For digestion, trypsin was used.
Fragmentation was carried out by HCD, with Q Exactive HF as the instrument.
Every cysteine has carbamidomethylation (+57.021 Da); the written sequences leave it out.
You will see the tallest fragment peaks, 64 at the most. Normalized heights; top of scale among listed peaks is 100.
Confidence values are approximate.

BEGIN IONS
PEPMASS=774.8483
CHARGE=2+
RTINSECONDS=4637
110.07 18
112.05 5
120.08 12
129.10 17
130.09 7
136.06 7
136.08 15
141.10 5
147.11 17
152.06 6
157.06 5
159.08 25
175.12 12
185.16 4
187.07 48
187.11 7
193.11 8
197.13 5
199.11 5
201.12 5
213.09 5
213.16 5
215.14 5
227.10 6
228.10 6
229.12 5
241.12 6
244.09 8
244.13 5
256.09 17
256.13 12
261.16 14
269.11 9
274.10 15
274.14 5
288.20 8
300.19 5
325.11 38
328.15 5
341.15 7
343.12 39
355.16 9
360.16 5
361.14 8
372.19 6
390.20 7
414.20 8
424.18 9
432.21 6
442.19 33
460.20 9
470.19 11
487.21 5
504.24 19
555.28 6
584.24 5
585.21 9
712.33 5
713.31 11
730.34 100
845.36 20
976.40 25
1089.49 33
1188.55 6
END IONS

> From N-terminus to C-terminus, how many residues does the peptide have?
It has 14 residues.

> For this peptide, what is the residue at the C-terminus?
It is lysine (K).

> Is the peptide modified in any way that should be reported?
None to report.

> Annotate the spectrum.
m/z 147.11: y1
m/z 261.16: y2
m/z 390.20: y3
m/z 504.24: y4
m/z 730.34: y6
m/z 845.36: y7
m/z 976.40: y8
m/z 1089.49: y9
m/z 1188.55: y10
m/z 187.07: b2
m/z 274.10: b3
m/z 361.14: b4
m/z 460.20: b5
m/z 129.10: y1-H2O
m/z 130.09: y1-NH3
m/z 244.13: y2-NH3
m/z 372.19: y3-H2O
m/z 487.21: y4-NH3
m/z 712.33: y6-H2O
m/z 713.31: y6-NH3
m/z 256.09: b3-H2O
m/z 343.12: b4-H2O
m/z 442.19: b5-H2O
m/z 555.28: b6-H2O
m/z 159.08: a2
m/z 432.21: a5
m/z 185.16: VL-CO internal
m/z 187.11: SV internal
m/z 199.11: PE-CO internal
m/z 213.09: DP internal
m/z 213.16: VL internal
m/z 227.10: PE internal
m/z 244.09: EN internal
m/z 256.13: SSV-H2O internal
m/z 274.14: SSV internal
m/z 300.19: SVL internal
m/z 341.15: PEN internal
m/z 360.16: LMD internal
m/z 470.19: PENE internal
m/z 584.24: PENEN internal

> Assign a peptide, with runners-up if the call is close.
DASSVLMDPENENK, confident

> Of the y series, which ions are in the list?
y1, y2, y3, y4, y6, y7, y8, y9 and y10.

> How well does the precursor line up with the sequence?
The theoretical m/z is 774.8460, which gives an error of +3.0 ppm.